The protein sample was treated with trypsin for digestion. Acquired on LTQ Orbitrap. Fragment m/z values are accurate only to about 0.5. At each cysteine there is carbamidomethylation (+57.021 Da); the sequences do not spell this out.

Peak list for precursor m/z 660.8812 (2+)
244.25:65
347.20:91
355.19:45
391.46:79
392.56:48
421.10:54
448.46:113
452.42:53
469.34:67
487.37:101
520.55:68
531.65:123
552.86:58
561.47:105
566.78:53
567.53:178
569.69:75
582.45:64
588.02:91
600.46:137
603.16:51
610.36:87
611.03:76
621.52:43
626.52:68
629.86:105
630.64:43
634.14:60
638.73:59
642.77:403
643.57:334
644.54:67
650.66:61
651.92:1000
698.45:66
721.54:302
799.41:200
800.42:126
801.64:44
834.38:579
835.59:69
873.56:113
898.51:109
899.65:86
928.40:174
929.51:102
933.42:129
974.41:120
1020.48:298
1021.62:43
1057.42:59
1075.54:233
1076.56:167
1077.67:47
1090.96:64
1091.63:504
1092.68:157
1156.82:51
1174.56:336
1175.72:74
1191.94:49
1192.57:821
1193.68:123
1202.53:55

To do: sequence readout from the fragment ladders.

The precursor's neutral mass is 1319.748 Da, given m/z 660.8812 and charge 2+.

Start at 19.018 (water plus a proton) and follow the y series from the C-terminus:
y(n) 347.20: +328.18 = residues not identified by this step
y(n) 448.46: +101.26 = T
y(n) 561.47: +113.01 = L/I
y(n) 721.54: +160.07 = C(+57.02)
y(n) 834.38: +112.84 = L/I
y(n) 933.42: +99.04 = V
y(n) 1020.48: +87.06 = S
y(n) 1091.63: +71.15 = A
y(n) 1192.57: +100.94 = T
From the last y ion to the intact peptide (MH+): 128.19 = K/Q

b fragments, read from the N-terminus, starting with one proton (1.007):
b(n) 487.37: +486.36 = residues not identified by this step
b(n) 600.46: +113.09 = L/I
b(n) 873.56: +273.10 = a gap that could be C(+57.02) + L/I, or S + W
b(n) 974.41: +100.85 = T
b(n) 1075.54: +101.13 = T
b(n) 1174.56: +99.02 = V
Difference between MH+ less water and the last b ion: 128.18 = K/Q

The peptide that matches is KTASVLCLTTVK, with a calculated mass of 1319.748 Da. The steps do not tell L from I or K from Q, so the letters chosen there are not shown by the ladders.

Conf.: almost certain
Fragment annotation: prec-H2O^2+ at 651.92, y11 at 1192.57, y7 at 834.38, y10 at 1091.63, b11 at 1174.56, y6 at 721.54, y9 at 1020.48, b10 at 1075.54, b10 iso1 at 1076.56, y10 iso1 at 1092.68, b6 at 600.46, y8 at 933.42, y11 iso1 at 1193.68, b9 at 974.41, b8 at 873.56, y4 at 448.46, y5 at 561.47, b5 at 487.37, b11^2+ or y11-H2O^2+ at 588.02, y3 at 347.20, b5-H2O at 469.34, b6-H2O at 582.45, b10-H2O at 1057.42, y9 iso1 at 1021.62